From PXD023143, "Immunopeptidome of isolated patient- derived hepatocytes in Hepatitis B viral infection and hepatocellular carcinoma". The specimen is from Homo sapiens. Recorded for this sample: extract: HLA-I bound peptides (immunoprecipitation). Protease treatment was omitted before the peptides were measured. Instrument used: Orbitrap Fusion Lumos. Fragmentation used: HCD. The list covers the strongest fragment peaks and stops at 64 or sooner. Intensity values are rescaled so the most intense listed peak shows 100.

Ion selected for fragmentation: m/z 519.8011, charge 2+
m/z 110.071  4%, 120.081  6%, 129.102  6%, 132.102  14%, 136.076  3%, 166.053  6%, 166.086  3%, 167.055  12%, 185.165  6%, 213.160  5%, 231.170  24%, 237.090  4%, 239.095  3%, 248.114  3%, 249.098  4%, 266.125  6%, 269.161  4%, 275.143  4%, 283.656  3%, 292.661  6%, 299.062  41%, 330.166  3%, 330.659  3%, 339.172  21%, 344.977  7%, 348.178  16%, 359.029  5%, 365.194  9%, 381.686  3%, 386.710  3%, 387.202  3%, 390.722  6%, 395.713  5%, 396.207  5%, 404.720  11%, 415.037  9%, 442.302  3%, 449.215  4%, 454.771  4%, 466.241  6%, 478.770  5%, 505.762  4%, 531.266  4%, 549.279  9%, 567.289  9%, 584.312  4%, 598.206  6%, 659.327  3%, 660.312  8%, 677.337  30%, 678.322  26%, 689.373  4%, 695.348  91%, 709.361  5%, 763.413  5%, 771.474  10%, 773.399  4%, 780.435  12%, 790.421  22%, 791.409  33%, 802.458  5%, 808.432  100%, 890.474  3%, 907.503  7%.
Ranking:
- QHVTTQLVL (confidence 99%)
Mods: none | Formula: C46H79N13O14 | Monoisotopic mass: 1037.5869 Da | Mass error: +0.7 ppm | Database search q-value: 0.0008 | Source protein: Inactive rhomboid protein 2 (RHBDF2, Q6PJF5) | Protein's organism: Homo sapiens | Measured neutral mass: 1037.588 Da
Fragment ions:
m/z 110.071  4% (immonium H), 120.081  6% (?), 129.102  6% (?), 132.102  14% (y1), 136.076  3% (?), 166.053  6% (?), 166.086  3% (?), 167.055  12% (?), 185.165  6% (?), 213.160  5% (y2-H2O), 231.170  24% (y2), 237.090  4% (?), 239.095  3% (?), 248.114  3% (b2-H2O), 249.098  4% (b2-NH3), 266.125  6% (b2), 269.161  4% (?), 275.143  4% (b5-H2O(2+)), 283.656  3% (?), 292.661  6% (?), 299.062  41% (?), 330.166  3% (?), 330.659  3% (?), 339.172  21% (b6-H2O(2+)), 344.977  7% (?), 348.178  16% (b6(2+)), 359.029  5% (?), 365.194  9% (b3), 381.686  3% (?), 386.710  3% (?), 387.202  3% (?), 390.722  6% (?), 395.713  5% (b7-H2O(2+)), 396.207  5% (b7-NH3(2+)), 404.720  11% (b7(2+)), 415.037  9% (?), 442.302  3% (?), 449.215  4% (b4-NH3), 454.771  4% (?), 466.241  6% (b4), 478.770  5% (?), 505.762  4% (?), 531.266  4% (?), 549.279  9% (b5-H2O), 567.289  9% (b5), 584.312  4% (?), 598.206  6% (?), 659.327  3% (?), 660.312  8% (?), 677.337  30% (b6-H2O), 678.322  26% (b6-NH3), 689.373  4% (?), 695.348  91% (b6), 709.361  5% (?), 763.413  5% (?), 771.474  10% (?), 773.399  4% (?), 780.435  12% (a7), 790.421  22% (b7-H2O), 791.409  33% (b7-NH3), 802.458  5% (?), 808.432  100% (b7), 890.474  3% (b8-NH3), 907.503  7% (b8).